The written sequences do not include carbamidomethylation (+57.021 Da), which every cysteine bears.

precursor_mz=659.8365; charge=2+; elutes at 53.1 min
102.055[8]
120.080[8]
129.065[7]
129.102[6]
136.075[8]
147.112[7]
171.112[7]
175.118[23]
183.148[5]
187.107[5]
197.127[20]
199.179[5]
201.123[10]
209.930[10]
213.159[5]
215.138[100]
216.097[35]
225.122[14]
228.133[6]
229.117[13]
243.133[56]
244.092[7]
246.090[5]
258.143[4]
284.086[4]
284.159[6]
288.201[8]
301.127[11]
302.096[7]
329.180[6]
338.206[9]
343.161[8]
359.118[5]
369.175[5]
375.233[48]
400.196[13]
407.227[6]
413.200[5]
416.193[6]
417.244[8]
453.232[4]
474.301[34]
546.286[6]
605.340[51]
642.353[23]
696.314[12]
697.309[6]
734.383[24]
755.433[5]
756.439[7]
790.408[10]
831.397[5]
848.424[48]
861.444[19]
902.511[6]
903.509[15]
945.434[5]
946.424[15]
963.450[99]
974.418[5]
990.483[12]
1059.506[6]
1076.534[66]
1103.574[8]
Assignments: 215.138 is a2; 963.450 is y8; 1076.534 is y9; 243.133 is b2; 605.340 is y5; 848.424 is y7; 375.233 is y3; 216.097 is int. NE-CO; 474.301 is y4; 734.383 is y6; 175.118 is y1; 946.424 is y8-NH3; 225.122 is b2-H2O; 229.117 is int. LD; 696.314 is b6-H2O; 201.123 is int. SL; 338.206 is b3-H2O; 343.161 is int. LDN; 102.055 is a1; 288.201 is y2; 244.092 is int. NE; 1059.506 is y9-NH3; 945.434 is y8-H2O; 359.118 is int. DNE; 187.107 is int. VS; 831.397 is y7-NH3; 453.232 is b4-H2O
Peptide candidates:
1. ELLDNEMVSLR 99%
Theoretical neutral mass: 1317.6599 Da
Intensity explained: 70%
Cleavages seen: 9 of 10
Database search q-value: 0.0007
Neutral mass: 1317.658 Da

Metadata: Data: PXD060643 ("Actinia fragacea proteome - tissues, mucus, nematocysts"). The sample is from Actinia fragacea. The sample: extract: SDT buffer protein extract, trypsin digest. Protein digestion was performed with trypsin. The instrument was Q Exactive HF, and the fragmentation method was HCD.